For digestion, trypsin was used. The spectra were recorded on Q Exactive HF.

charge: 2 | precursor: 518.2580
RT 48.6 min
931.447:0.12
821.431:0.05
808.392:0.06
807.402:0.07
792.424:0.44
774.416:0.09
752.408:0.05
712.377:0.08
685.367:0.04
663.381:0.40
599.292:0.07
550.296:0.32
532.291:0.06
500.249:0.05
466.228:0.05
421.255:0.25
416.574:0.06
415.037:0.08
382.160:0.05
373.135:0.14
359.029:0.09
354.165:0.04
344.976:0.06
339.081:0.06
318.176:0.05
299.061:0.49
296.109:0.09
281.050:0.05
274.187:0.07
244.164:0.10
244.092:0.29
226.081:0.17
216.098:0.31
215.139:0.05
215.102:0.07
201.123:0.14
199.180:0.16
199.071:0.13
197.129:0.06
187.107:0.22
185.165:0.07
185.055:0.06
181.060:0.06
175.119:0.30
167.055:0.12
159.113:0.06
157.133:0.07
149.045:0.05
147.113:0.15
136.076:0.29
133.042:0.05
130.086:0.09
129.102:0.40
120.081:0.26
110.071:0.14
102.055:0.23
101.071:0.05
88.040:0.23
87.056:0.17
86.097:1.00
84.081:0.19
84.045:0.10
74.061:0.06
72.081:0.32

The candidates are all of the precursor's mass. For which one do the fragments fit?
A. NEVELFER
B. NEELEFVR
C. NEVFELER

The answer is B, NEELEFVR.

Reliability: 0.99
Marked peaks:
  72.08 imm. V
  84.05 imm. E-18
  86.10 imm. L/I
  87.06 a1
  102.06 imm. E
  120.08 imm. F
  175.12 y1
  216.10 a2
  226.08 b2-18
  244.09 b2
  274.19 y2
  373.14 b3
  421.26 y3
  532.29 y4-18
  550.30 y4
  663.38 y5
  774.42 y6-18
  792.42 y6